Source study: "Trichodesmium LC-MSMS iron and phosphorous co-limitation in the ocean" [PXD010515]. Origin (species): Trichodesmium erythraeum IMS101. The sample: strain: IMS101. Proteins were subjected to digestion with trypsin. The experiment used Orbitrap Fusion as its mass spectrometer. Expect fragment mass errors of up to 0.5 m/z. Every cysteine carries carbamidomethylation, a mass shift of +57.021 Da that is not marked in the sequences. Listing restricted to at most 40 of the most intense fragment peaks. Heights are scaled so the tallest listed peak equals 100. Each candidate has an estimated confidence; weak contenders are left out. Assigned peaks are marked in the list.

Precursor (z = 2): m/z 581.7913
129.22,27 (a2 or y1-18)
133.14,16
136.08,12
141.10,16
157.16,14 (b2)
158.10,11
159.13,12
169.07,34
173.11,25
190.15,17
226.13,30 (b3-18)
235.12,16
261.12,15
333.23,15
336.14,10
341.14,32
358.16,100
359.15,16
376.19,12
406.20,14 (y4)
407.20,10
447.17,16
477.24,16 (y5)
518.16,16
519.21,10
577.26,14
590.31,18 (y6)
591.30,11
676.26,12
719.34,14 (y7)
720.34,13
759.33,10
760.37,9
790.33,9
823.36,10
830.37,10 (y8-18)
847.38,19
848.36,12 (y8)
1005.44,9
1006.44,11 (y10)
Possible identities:
1. GVSAQ(deam)ELAGMAK, 0.95
Elemental formula: C48H83N13O18S | Precursor mass error: -1.7 ppm | Share of listed intensity explained: 24% | Bond coverage: 6 of 11 | Taxon: Trichodesmium erythraeum | Measured neutral mass: 1161.568 Da | Stretches of unproven order: G1-V2, S3-A4, G9-K12